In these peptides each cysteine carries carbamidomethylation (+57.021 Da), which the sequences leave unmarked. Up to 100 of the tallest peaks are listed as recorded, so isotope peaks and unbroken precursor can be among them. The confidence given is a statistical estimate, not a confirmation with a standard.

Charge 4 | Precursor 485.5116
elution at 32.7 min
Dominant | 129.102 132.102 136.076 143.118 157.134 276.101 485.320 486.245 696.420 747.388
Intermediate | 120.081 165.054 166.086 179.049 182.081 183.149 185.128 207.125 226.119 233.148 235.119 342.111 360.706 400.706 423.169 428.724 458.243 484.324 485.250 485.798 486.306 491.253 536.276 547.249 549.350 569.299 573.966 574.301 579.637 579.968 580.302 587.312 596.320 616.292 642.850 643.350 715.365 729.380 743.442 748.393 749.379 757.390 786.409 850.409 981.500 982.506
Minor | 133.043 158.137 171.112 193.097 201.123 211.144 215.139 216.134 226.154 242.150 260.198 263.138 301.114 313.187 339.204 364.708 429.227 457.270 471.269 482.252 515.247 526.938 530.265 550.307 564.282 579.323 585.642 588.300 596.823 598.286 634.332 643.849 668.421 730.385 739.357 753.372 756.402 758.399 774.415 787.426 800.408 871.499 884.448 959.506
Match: ALQSKGYPLPHPKSSDTL
Certainty: 99%
Modifications: none
Intensity explained: 29%
Backbone bonds with an ion: 8 of 17
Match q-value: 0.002
Protein: Protein PRRC2B (PRRC2B, Q5JSZ5)
Measured neutral mass: 1938.017 Da
Peptide ends: one end was not made by the enzyme
Marked peaks: 132.102: y1; 136.076: immonium Y; 157.134: a2; 158.137: a2 13C; 185.128: b2; 215.139: y2-18; 233.148: y2; 313.187: b3; 482.252: y9-18^2; 491.253: y9^2; 515.247: PKSSD internal; 585.642: y16^3; 587.312: y11-18^2; 596.320: y11^2; 596.823: y11^2 13C; 616.292: PKSSDT internal; 634.332: PHPKSS internal; 729.380: y7-18; 730.385: y7-18 13C; 747.388: y7; 748.393: y7 13C; 787.426: b15-18^2; 884.448: y8; 981.500: y9; 982.506: y9 13C

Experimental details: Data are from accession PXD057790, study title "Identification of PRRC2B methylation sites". Origin (species): Homo sapiens. Anti-HA immunoprecipitation from HEK 293T cells; S-trap digestion with chymotrypsin, reduction and alkylation, Oasis HLB cleanup; nanoAcquity nanoLC on Q Exactive Plus, DDA Top10; Proteome Discoverer search for arginine methylation. The sample: strain: HEK 293T; extract: chymotrypsin digest. Digested with chymotrypsin. Peptides were fragmented with HCD.